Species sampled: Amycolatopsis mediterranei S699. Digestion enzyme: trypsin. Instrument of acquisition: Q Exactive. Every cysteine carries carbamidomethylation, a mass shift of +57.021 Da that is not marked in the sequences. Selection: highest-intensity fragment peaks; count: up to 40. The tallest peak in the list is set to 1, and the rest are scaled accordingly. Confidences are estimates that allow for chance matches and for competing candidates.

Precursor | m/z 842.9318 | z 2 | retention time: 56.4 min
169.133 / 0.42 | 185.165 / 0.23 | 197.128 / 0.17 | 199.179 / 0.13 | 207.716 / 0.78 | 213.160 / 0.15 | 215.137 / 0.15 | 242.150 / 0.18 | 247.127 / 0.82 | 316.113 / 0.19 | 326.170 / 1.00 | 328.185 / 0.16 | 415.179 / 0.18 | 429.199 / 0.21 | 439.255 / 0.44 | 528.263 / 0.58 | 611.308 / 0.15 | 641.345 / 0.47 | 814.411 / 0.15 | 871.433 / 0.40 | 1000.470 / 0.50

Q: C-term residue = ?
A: That is aspartate (D).

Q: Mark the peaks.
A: 247.127 y2 +LD, 814.411 y7, 213.160 b2 +IV, 328.185 b3 +D, 528.263 b5 +AE, 641.345 b6 +I, 871.433 b8 +TE, 1000.470 b9 +E, 185.165 a2, 169.133 internal PV-CO, 197.128 internal PV, 215.137 internal IT, 316.113 internal DAE, 326.170 internal EPV, 415.179 internal VDAE, 439.255 internal PVEI

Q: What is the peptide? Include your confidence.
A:
  IVDAEITEEPVEILD (99%)

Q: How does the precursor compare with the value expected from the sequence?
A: The calculated value is m/z 842.9300, and the resulting error is +2.1 ppm.

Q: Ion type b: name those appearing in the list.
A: b2, b3, b5, b6, b8 and b9.

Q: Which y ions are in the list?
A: y2 and y7.